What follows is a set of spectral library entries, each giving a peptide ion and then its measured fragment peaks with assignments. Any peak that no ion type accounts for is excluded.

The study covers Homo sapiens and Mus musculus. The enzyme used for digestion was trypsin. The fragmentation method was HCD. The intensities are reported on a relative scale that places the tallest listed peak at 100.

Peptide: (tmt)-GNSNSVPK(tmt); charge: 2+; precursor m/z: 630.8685
<peaks>
202.082: 1.8 "NS internal"
230.170: 69.7 "cleaved tag"
259.195: 2.2 "a1"
287.192: 6.9 "b1"
373.239: 4.4 "a2"
376.275: 17.7 "y1"
401.234: 8.7 "b2"
460.270: 6.2 "a3"
473.328: 100.0 "y2"
488.267: 7.7 "b3"
572.395: 7.0 "y3"
574.315: 4.5 "a4"
602.308: 16.1 "b4"
621.865: 2.8 "parent-H2O(2+)"
622.357: 20.5 "parent-NH3(2+)"
659.426: 5.2 "y4"
661.345: 16.6 "a5"
671.331: 6.9 "b5-H2O"
689.340: 41.2 "b5"
760.412: 29.5 "a6"
770.398: 4.3 "b6-H2O"
771.385: 4.3 "b6-NH3"
773.473: 3.0 "y5"
788.407: 36.0 "b6"
885.457: 3.0 "b7"
</peaks>
Estimated confidence: very strong, 99%

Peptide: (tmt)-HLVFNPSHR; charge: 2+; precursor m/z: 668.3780
<peaks>
110.071: 18.8 "immonium H"
158.091: 6.2 "y1-NH3"
175.118: 48.1 "y1"
230.169: 100.0 "cleaved tag"
295.150: 8.5 "y2-NH3"
312.177: 8.1 "y2"
339.233: 17.3 "a1"
367.227: 57.4 "b1"
479.235: 10.8 "y4-NH3"
480.310: 27.6 "b2"
496.261: 13.5 "y4"
572.309: 5.4 "b8-H2O(2+)"
579.378: 22.5 "b3"
726.445: 8.2 "b4"
757.372: 11.2 "y6"
840.486: 21.5 "b5"
856.437: 23.7 "y7"
952.497: 6.1 "y8-NH3"
969.521: 30.2 "y8"
1006.554: 7.6 "b7-H2O"
</peaks>
Estimated confidence: very strong, 99%